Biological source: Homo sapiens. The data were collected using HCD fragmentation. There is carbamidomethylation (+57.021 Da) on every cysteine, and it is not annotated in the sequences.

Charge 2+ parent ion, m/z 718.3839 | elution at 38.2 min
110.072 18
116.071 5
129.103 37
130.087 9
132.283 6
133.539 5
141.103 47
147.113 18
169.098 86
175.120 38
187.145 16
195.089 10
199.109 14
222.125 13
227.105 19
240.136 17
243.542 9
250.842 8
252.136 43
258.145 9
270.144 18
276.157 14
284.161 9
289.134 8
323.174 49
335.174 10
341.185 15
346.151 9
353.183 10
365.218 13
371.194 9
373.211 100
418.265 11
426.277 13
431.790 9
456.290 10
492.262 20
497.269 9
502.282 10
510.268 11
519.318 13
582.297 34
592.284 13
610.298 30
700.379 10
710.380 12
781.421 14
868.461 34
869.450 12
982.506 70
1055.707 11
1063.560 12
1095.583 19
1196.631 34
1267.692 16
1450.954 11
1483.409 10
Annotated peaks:
147.11	y1
276.16	y2
373.21	y3
510.27	y4
710.38	y6
781.42	y7
868.46	y8
982.51	y9
1095.58	y10
1196.63	y11
1267.69	y12
169.10	b2
240.14	b3
341.19	b4
1063.56	b11
129.10	y1-H2O
130.09	y1-NH3
258.15	y2-H2O
492.26	y4-H2O
222.13	b3-H2O
323.17	b4-H2O
141.10	a2
199.11	int. PE-CO
227.11	int. PE
252.14	int. PAT-H2O
270.14	int. PAT
110.07	immonium H
Sequences that fit:
1. APATINSASLHPEK | near certain, 99%
Modified residues: none
Formula: C62H102N18O21
Theoretical neutral mass: 1434.7467 Da
Intensity explained: 67%
Protein match: Serine-threonine kinase receptor-associated protein (STRAP, Q9Y3F4)
Residues the ladder does not order: A1-P2, S9-L10